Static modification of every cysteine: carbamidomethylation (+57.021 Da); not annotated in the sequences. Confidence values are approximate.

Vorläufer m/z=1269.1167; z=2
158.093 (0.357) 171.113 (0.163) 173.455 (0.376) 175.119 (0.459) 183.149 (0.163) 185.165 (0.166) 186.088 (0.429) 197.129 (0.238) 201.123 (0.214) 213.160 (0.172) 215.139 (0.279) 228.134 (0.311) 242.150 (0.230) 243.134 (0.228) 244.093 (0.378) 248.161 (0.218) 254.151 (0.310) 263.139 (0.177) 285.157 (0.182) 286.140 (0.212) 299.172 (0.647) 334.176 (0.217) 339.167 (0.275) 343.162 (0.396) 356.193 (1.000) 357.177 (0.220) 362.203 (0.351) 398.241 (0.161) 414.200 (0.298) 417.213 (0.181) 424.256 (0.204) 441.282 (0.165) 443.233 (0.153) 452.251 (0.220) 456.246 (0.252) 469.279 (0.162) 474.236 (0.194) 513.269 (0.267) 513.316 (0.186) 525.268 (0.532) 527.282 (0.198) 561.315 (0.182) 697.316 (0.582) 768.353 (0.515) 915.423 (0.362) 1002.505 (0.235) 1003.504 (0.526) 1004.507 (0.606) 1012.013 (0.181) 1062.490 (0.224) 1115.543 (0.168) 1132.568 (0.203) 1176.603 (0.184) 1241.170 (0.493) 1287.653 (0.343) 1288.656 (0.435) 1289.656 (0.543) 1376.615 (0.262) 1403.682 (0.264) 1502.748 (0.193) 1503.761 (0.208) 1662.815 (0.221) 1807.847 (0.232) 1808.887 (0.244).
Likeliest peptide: NALGIYVTTLDGQEFFAGDYNTK 99%
Modifications: none | Monoisotopic mass: 2536.2122 Da | Precursor error: +2.6 ppm | Matched intensity: 40% | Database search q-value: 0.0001 | Species: Fusobacterium nucleatum
Peak labels:
a2: 158.093
b2: 186.088
int. ALG: 242.150
int. AGD: 244.093
y2: 248.161
int. LDG: 286.140
b3: 299.172
int. GIY: 334.176
b4-NH3: 339.167
b4: 356.193
y3: 362.203
int. LDGQ: 414.200
a5: 441.282
b5-NH3: 452.251
b5: 469.279
y4: 525.268
y6: 697.316
y7: 768.353
y8: 915.423
y9: 1062.490
y12: 1376.615

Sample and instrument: Biological source: Fusobacterium nucleatum subsp. nucleatum ATCC 23726. The sample: strain: ATCC 23726; material: cells; genome: NZ_CP028109.1. The digesting enzyme was trypsin. Run on Orbitrap Fusion, fragmented with HCD.